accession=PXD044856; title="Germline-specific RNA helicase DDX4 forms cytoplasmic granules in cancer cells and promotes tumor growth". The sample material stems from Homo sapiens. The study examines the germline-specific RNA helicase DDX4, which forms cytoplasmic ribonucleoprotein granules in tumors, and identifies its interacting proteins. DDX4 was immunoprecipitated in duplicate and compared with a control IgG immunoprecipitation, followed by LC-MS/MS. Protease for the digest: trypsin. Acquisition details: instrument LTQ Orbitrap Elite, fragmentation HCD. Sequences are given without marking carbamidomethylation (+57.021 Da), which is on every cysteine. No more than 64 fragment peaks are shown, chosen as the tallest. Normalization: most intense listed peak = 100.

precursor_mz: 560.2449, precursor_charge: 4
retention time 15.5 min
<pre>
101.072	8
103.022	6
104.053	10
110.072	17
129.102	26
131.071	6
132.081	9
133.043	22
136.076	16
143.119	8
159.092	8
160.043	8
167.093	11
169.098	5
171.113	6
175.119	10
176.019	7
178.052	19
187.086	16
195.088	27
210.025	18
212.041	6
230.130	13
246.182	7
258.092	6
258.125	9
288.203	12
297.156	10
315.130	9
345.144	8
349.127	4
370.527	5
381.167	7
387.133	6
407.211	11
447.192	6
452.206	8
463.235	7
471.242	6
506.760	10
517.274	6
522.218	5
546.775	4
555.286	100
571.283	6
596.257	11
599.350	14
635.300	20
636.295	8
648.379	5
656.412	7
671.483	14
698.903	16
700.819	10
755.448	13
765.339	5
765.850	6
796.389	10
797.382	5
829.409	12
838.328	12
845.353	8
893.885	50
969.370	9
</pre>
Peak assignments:
imm Q 101.07
imm M 104.05
imm H 110.07
imm C(cam) 133.04
imm W 159.09
internal GH-CO 167.09
internal PA 169.10
y1+ 175.12
internal GH 195.09
a2+ 230.13
internal PC 258.09
b2+ 258.13
internal PAQ 297.16
y9+++ 370.53
internal WGH 381.17
internal PCE 387.13
y6++ 407.21
b4+ 452.21
y7++ 471.24
y8++ 506.76
y9-NH3++ 546.78
y9++ 555.29
y4-NH3+ 571.28
y14+++ 596.26
y10++ 635.30
y11++ 700.82
y12++ 765.34
y6-NH3+ 796.39
b7+ 838.33
y13++ 845.35
y14++ 893.89
b8+ 969.37
Match: AWGHPCEMCPAQPQPCRR
Estimated probability: 0.99
PTMs: only the fixed ones
Elemental formula: C92H140N32O26S4
Error: +0.2 ppm
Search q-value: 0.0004
Measured neutral mass: 2236.950 Da
Residues whose order the peaks leave open: A1-W2, G3-H4, P13-R17